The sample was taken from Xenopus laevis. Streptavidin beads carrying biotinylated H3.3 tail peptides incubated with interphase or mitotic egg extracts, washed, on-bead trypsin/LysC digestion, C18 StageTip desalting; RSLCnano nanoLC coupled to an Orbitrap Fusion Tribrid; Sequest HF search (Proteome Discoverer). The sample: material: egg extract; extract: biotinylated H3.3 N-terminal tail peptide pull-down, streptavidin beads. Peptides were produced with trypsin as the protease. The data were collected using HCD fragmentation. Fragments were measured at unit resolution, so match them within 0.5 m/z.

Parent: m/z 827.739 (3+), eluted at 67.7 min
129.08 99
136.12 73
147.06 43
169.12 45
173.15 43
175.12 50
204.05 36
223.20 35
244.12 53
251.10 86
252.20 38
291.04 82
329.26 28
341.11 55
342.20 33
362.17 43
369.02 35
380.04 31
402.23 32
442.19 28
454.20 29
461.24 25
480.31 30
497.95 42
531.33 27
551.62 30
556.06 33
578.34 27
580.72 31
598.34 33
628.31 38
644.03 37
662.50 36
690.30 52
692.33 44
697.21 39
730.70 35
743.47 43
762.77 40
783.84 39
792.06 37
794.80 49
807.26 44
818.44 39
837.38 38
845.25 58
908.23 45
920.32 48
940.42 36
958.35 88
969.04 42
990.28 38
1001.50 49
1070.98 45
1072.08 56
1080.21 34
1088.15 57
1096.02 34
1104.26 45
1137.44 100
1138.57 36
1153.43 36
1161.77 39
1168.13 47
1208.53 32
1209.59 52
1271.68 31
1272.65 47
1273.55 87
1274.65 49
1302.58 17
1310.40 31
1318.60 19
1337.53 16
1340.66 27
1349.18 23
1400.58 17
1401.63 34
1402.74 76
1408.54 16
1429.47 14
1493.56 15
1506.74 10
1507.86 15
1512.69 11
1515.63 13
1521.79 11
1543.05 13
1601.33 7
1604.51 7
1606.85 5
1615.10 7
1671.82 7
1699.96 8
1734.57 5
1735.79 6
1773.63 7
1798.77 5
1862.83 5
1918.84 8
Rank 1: EKEEESLILTTAGENFDNAVSGK
Est. probability: 98%
Mods: none
Chemical formula: C105H169N27O42
Monoisotopic mass: 2480.1918 Da
Cleavages seen: 11 of 22
Species: Xenopus laevis
Measured neutral mass: 2480.195 Da
Residues the ladder does not order: E1-L7, L9-T11, E14-N15, D17-N18, A19-V20
Interpreted peaks:
147.06 y1
204.05 y2
291.04 y3
461.24 y5
690.30 y7
762.77 y15(2+)
837.38 y8
845.25 b7
958.35 b8
1096.02 b20(2+)
1137.44 y11
1138.57 y11 isotope
1168.13 b22(2+)
1208.53 y12
1273.55 b11
1274.65 b11 isotope
1401.63 b13
1512.69 b14-18
1773.63 b16-18